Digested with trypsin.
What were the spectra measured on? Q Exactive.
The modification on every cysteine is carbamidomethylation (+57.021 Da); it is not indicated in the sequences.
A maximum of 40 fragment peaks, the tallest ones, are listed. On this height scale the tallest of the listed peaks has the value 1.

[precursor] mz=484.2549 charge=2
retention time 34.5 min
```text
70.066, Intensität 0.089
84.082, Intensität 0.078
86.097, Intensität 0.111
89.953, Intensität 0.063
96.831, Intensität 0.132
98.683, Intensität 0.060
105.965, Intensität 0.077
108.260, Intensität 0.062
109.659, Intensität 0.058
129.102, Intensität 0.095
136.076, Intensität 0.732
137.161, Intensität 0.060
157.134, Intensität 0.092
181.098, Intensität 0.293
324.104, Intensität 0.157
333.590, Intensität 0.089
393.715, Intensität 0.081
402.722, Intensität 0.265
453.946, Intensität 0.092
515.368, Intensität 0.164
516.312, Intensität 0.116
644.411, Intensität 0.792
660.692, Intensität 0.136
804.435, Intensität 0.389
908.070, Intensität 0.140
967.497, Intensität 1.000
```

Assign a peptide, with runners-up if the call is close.
1) YCELVRK | 98%

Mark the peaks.
Imm-K-NH3 84.082 | Imm-L/I 86.097 | y1-H2O 129.102 | Imm-Y 136.076 | b2 324.104 | y6-H2O(2+) 393.715 | y6(2+) 402.722 | y4 515.368 | y5 644.411 | y6 804.435

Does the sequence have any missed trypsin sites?
1 (after R6).

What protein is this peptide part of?
UPF0253 protein YaeP (yaeP, P67551, Salmonella typhimurium), residues 4 to 10 (shared; other genes: 1).